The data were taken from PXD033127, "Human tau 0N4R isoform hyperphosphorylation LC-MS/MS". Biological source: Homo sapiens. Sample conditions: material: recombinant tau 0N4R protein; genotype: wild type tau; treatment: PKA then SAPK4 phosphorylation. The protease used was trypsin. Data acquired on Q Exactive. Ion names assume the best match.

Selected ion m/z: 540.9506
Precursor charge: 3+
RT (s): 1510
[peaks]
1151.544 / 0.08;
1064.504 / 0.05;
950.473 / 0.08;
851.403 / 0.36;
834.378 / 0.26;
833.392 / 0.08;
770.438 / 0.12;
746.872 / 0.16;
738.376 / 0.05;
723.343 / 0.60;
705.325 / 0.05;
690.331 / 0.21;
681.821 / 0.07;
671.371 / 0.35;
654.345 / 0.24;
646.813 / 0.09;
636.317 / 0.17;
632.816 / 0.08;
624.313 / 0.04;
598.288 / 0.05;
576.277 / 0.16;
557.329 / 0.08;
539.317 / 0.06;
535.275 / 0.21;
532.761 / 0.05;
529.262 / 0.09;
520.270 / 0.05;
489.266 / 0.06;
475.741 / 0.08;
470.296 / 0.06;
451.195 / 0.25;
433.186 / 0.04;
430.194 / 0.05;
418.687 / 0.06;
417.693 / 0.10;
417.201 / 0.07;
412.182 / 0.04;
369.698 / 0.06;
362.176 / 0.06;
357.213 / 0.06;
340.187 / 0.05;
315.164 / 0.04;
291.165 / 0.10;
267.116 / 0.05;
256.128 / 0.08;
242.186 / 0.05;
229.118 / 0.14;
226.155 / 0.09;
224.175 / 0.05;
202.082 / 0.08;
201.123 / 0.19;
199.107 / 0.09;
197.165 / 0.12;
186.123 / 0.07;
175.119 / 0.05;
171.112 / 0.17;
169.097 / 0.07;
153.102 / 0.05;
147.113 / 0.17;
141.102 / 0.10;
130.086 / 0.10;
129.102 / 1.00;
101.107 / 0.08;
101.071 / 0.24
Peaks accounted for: y(1) +K (147.113); y(3) +GS (291.165); y(4) +C[Carbamidomethyl] (451.195); y(5) +K[Carbamidomethyl] (636.317); y(6) +S (723.343); y(6) 2+ (362.176); y(7) +Q (851.403); y(8) +V (950.473); y(8) 2+ (475.741); y(9) +N (1064.504); y(9) 2+ (532.761); y(10) +S (1151.544); y(10) 2+ (576.277); y(11) 2+ +L (632.816); y(12) 2+ +D (690.331); y(13) 2+ +L (746.872); b(2) +KL (242.186); b(3) +D (357.213); b(4) +L (470.296); b(5) +S (557.329); b(6) +N (671.371); b(7) +V (770.438); y(1)-H2O (129.102); y(1)-NH3 (130.086); y(4)-H2O (433.186); y(7)-H2O (833.392); y(7)-NH3 (834.378); y(7)-H2O 2+ (417.201); y(7)-NH3 2+ (417.693); y(12)-NH3 2+ (681.821); b(2)-H2O (224.175); b(3)-NH3 (340.187); b(5)-H2O (539.317); b(6)-NH3 (654.345); a(1) (101.107); prec-NH3 3+ (535.275); internal LS (201.123); internal SN (202.082); internal LD (229.118); internal LSN (315.164); internal DLSN (430.194); Q immonium (101.071)
What it could be:
1. KLDLSNVQSK[Carbamidomethyl]C[Carbamidomethyl]GSK [probable, 90%]
Mods: carbamidomethylation on K10 and carbamidomethylation on C11; Formula: C66H117N21O24S; Error: -0.1 ppm; Share of listed intensity explained: 81%; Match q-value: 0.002; Taxon: Homo sapiens; Measured neutral mass: 1619.830 Da; Stretches of unproven order: G12-S13